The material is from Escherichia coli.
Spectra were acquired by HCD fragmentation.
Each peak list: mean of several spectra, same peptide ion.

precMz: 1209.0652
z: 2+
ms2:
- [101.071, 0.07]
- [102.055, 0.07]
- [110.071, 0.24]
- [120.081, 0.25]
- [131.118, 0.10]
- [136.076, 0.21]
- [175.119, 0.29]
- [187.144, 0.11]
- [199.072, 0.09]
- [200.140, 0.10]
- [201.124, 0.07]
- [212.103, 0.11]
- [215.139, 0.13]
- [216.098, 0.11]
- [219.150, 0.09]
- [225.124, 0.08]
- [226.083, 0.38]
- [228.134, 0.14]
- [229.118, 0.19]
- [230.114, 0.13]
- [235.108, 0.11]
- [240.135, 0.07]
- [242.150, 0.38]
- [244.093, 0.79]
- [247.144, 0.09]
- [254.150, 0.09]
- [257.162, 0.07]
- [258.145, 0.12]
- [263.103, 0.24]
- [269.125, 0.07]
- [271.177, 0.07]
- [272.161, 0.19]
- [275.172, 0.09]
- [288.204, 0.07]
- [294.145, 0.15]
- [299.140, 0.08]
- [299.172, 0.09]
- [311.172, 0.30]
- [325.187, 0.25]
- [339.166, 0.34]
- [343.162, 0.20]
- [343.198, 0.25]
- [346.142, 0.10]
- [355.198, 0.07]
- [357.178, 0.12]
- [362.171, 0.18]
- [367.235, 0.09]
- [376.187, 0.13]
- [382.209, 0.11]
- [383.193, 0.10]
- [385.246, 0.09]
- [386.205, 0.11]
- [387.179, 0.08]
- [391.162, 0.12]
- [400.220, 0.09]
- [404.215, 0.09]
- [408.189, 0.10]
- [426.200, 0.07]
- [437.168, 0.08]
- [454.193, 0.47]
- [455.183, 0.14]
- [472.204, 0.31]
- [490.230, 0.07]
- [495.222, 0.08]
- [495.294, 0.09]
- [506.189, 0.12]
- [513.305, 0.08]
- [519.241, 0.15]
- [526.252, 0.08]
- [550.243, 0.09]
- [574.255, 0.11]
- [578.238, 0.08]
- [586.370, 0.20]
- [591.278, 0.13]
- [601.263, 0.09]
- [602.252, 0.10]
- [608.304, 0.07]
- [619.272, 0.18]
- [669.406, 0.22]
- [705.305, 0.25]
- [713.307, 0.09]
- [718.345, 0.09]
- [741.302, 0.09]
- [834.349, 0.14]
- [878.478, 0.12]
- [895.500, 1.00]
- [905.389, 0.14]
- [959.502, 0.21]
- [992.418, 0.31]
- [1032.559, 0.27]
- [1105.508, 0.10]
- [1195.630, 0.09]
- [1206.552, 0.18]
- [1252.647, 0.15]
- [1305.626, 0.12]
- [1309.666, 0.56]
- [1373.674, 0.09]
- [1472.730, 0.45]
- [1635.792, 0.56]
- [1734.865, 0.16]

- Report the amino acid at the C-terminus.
  That is arginine (R).

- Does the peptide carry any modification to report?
  Yes, oxidation on M15.

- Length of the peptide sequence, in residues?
  Number of residues: 20.

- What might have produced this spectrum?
  ENIDFVYYGGYHPEM(+15.99)GQILR - 99%

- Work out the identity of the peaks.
  m/z 175.119: y1
m/z 288.204: y2
m/z 586.370: y5
m/z 959.502: y8
m/z 1373.674: y12
m/z 244.093: b2
m/z 357.178: b3
m/z 472.204: b4
m/z 619.272: b5
m/z 718.345: b6
m/z 271.177: y2-NH3
m/z 669.406: y6-CH4SO
m/z 895.500: y8-CH4SO
m/z 1032.559: y9-CH4SO
m/z 1195.630: y10-CH4SO
m/z 1252.647: y11-CH4SO
m/z 1309.666: y12-CH4SO
m/z 1472.730: y13-CH4SO
m/z 1635.792: y14-CH4SO
m/z 1734.865: y15-CH4SO
m/z 226.083: b2-H2O
m/z 339.166: b3-H2O
m/z 454.193: b4-H2O
m/z 455.183: b4-NH3
m/z 601.263: b5-H2O
m/z 602.252: b5-NH3
m/z 834.349: b14-NH3++
m/z 102.055: a1
m/z 216.098: a2
m/z 591.278: a5
m/z 299.172: int(GQI)
m/z 343.162: int(NID)
m/z 362.171: int(DFV)
m/z 376.187: int(IDF)
m/z 426.200: int(VYY)
m/z 490.230: int(NIDF)
m/z 101.071: immonium Q
m/z 110.071: immonium H
m/z 120.081: immonium F
m/z 136.076: immonium Y

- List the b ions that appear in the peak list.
  b2, b3, b4, b5 and b6.

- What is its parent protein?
  Leu/Ile/Val-binding protein (livJ, P0AD96), residues 215 to 234.